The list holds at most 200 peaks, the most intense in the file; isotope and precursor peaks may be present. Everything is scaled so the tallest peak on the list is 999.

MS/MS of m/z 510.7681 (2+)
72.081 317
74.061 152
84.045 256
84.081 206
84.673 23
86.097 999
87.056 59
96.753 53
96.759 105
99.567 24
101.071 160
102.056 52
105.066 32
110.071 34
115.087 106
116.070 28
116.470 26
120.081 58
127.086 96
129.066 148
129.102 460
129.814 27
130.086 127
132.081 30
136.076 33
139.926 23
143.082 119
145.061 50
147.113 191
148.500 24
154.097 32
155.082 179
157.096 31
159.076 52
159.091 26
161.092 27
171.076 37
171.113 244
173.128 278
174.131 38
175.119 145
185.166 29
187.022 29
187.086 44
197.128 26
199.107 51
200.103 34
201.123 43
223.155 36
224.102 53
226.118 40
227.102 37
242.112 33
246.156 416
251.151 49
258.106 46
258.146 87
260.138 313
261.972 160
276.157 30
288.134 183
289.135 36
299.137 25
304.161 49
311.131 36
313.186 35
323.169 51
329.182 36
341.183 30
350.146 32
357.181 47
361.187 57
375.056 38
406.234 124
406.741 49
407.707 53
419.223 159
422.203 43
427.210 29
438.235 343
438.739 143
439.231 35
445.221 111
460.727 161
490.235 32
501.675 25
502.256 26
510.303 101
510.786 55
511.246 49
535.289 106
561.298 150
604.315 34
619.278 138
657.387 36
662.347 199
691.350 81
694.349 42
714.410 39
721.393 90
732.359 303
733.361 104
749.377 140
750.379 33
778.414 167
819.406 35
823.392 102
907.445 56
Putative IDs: {"LGTSTSLDAR": 0.99}
PTMs: none; Error: -3.0 ppm; Explained intensity: 25%; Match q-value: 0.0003; Precursor neutral mass: 1019.522 Da
Assignments: 74.061 Imm-T, 86.097 Imm-L/I, 171.113 b2, 175.119 y1, 246.156 y2, 341.183 b4-H2O, 445.221 y9-H2O^2, 502.256 p-NH3^2, 561.298 y5, 662.347 y6, 749.377 y7, 750.379 y7 iso1, 907.445 y9
Likely also present: SGPGSVLM(+15.99)QK/2 at m/z 510.26, with 145.061 b2, 147.113 y1, 242.112 b3, 299.137 b4, 422.203 y3, 535.289 y4, 721.393 y6, 778.414 y7

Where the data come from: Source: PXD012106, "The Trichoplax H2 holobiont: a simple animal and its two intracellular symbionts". Sampled organism(s): Trichoplax sp. H2. Sample details: material: whole animals. The peptides result from digestion with trypsin. Acquisition: HCD on Q Exactive.